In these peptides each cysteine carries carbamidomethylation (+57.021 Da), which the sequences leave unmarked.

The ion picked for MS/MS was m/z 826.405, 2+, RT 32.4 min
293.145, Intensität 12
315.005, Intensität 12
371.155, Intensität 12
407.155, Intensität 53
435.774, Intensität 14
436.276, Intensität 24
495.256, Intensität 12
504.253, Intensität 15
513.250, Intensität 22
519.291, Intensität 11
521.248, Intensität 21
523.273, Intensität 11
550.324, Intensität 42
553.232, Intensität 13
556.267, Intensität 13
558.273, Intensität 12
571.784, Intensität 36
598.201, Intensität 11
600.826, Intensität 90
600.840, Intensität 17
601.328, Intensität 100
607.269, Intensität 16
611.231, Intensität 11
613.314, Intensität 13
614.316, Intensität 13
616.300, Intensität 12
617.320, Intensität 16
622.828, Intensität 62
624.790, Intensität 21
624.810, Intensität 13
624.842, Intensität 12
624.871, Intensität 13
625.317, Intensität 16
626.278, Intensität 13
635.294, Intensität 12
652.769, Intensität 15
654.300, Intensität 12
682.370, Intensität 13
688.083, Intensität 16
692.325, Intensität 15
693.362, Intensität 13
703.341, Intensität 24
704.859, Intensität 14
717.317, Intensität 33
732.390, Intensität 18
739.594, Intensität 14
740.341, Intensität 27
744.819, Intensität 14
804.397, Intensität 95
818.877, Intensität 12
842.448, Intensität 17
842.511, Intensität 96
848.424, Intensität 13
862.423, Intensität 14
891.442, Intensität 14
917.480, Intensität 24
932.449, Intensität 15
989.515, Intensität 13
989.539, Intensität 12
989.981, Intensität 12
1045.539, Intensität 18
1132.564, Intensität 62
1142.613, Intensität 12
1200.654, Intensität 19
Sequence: NEYISQITAQNSQR (0.99)
Bond coverage: 8 of 13
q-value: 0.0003
Fragment ions:
293.145, Intensität 12 unknown
315.005, Intensität 12 unknown
371.155, Intensität 12 unknown
407.155, Intensität 53 b3
435.774, Intensität 14 unknown
436.276, Intensität 24 unknown
495.256, Intensität 12 unknown
504.253, Intensität 15 y4
513.250, Intensität 22 unknown
519.291, Intensität 11 unknown
521.248, Intensität 21 unknown
523.273, Intensität 11 y9++
550.324, Intensität 42 unknown
553.232, Intensität 13 unknown
556.267, Intensität 13 unknown
558.273, Intensität 12 y10-NH3++
571.784, Intensität 36 unknown
598.201, Intensität 11 unknown
600.826, Intensität 90 unknown
600.840, Intensität 17 unknown
601.328, Intensität 100 unknown
607.269, Intensität 16 b5
611.231, Intensität 11 unknown
613.314, Intensität 13 unknown
614.316, Intensität 13 y11-H2O++
616.300, Intensität 12 unknown
617.320, Intensität 16 unknown
622.828, Intensität 62 unknown
624.790, Intensität 21 unknown
624.810, Intensität 13 unknown
624.842, Intensität 12 unknown
624.871, Intensität 13 unknown
625.317, Intensität 16 unknown
626.278, Intensität 13 unknown
635.294, Intensität 12 unknown
652.769, Intensität 15 unknown
654.300, Intensität 12 unknown
682.370, Intensität 13 unknown
688.083, Intensität 16 unknown
692.325, Intensität 15 unknown
693.362, Intensität 13 unknown
703.341, Intensität 24 y6
704.859, Intensität 14 y12++
717.317, Intensität 33 b6-H2O
732.390, Intensität 18 unknown
739.594, Intensität 14 unknown
740.341, Intensität 27 unknown
744.819, Intensität 14 unknown
804.397, Intensität 95 y7
818.877, Intensität 12 unknown
842.448, Intensität 17 unknown
842.511, Intensität 96 unknown
848.424, Intensität 13 b7
862.423, Intensität 14 unknown
891.442, Intensität 14 unknown
917.480, Intensität 24 y8
932.449, Intensität 15 b8-NH3
989.515, Intensität 13 unknown
989.539, Intensität 12 unknown
989.981, Intensität 12 unknown
1045.539, Intensität 18 y9
1132.564, Intensität 62 y10
1142.613, Intensität 12 unknown
1200.654, Intensität 19 unknown

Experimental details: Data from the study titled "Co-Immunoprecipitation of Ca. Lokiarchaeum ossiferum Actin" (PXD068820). In terms of species, the sample is from Candidatus Lokiarchaeum ossiferum. Experimental condition: material: formaldehyde-crosslinked cell lysate; treatment: anti-Lokiactin antibody pull-down; extract: immunoprecipitation, on-bead digest. The protease used was trypsin. Data were collected on timsTOF HT.